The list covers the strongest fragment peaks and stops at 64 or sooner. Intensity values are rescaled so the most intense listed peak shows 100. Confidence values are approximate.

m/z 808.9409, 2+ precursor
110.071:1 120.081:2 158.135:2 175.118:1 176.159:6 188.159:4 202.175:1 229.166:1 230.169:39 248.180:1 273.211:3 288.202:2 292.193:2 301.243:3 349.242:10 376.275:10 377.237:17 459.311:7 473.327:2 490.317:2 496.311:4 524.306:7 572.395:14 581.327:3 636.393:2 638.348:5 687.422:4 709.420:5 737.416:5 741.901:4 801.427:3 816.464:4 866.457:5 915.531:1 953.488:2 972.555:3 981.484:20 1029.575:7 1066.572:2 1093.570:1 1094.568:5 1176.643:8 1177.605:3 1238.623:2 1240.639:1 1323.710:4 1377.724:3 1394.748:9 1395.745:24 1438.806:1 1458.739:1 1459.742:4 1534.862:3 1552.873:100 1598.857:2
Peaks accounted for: 376.275 is y1 +K[TMT6plex], 636.393 is y3 +LM[Oxidation], 1093.570 is y8, 1240.639 is y9 +F, 377.237 is b1 +[TMT6plex]-F, 524.306 is b2 +F, 581.327 is b3 +G, 638.348 is b4 +G, 737.416 is b5 +V, 866.457 is b6 +E, 981.484 is b7 +D, 1094.568 is b8 +L, 459.311 is y2-CH4SO, 572.395 is y3-CH4SO, 687.422 is y4-CH4SO, 816.464 is y5-CH4SO, 915.531 is y6-CH4SO, 972.555 is y7-CH4SO, 1029.575 is y8-CH4SO, 1176.643 is y9-CH4SO, 1177.605 is b9-CH4SO, 349.242 is a1, 496.311 is a2, 709.420 is a5, 953.488 is a7, 1066.572 is a8, 120.081 is imm F, 230.169 is whole tag
Proposed sequence: [TMT6plex]-FFGGVEDLM[Oxidation]K[TMT6plex]
Posterior probability: 0.99
Lower-ranked matches: nothing close
Chemical formula: C69[13C]8H119N13[15N]2O20S
Calculated monoisotopic mass: 1615.8686 Da
Explained intensity: 51%
Bond coverage: 9 of 9
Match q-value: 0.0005

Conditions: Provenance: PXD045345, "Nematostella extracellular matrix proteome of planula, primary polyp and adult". The sample was sourced from Nematostella vectensis. Recorded for this sample: material: decellularized mesoglea (extracellular matrix). Peptides were produced with trypsin as the protease. Instrument | Q Exactive.